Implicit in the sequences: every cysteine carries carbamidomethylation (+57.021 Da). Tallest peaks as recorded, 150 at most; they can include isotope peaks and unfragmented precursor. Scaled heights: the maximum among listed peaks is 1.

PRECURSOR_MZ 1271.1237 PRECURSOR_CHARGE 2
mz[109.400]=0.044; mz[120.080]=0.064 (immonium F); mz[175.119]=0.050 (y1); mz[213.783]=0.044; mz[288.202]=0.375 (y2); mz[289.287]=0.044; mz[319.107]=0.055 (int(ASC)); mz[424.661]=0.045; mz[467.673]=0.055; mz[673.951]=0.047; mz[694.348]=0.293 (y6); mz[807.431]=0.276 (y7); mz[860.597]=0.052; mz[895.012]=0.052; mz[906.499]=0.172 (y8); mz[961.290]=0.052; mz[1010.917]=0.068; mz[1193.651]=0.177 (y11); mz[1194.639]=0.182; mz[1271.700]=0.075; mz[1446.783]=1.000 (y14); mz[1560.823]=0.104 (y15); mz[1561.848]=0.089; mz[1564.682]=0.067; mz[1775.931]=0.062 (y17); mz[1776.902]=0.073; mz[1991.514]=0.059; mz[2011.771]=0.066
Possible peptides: {"TAASCFQSQNPGVSTVVLGAYDLR": "90%"}
Calculated mass: 2540.2329 Da
Precursor error: -0.0 ppm
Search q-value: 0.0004
Taxon: Homo sapiens
Measured neutral mass: 2540.233 Da
Peptide ends: one end was not made by the enzyme
Order taken from the database: T1-Q7, S8-Q9, P11-V13, S14-V16, G19-D22

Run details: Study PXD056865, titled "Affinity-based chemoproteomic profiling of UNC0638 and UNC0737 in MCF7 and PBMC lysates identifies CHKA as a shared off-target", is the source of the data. Taxonomy: Homo sapiens. enzyme=trypsin. Source instrument: Q Exactive. Note that fragments of known charge are reported as if singly charged.